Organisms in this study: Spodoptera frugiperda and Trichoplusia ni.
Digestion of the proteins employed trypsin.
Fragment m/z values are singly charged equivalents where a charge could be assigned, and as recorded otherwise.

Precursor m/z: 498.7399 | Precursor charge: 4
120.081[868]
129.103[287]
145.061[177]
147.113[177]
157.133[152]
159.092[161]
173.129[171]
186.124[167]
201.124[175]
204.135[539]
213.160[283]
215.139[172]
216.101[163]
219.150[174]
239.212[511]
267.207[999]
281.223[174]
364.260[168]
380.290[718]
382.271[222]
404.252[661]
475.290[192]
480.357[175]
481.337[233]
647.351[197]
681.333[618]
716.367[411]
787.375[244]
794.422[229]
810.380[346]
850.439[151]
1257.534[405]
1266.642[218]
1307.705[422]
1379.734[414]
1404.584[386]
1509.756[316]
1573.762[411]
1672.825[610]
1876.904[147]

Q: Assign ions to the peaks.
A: 147.113 -> y1 +K, 204.135 -> y2 +G, 404.252 -> y4 +SL, 475.290 -> y5 +A, 850.439 -> y8 +DM(+15.99)L, 1573.762 -> y14, 787.375 -> y14²⁺, 1672.825 -> y15 +V, 1876.904 -> y17 +GF, 1257.534 -> b11, 1404.584 -> b12 +M(+15.99), 129.103 -> y1-H2O, 186.124 -> y2-H2O, 1266.642 -> y12-CH4SO, 1509.756 -> y14-CH4SO, 145.061 -> a2, 120.081 -> immonium F

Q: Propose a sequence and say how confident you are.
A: {"DGFVDKDDLHDM(+15.99)LASLGK": "very high"}

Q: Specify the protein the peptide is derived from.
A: Myosin regulatory light chain sqh (LOC118274584, A0A2H1W6X1, Spodoptera frugiperda), residues 48 to 65.

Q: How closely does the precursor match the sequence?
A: That is an error of -0.1 ppm, since the calculated m/z is 498.7399.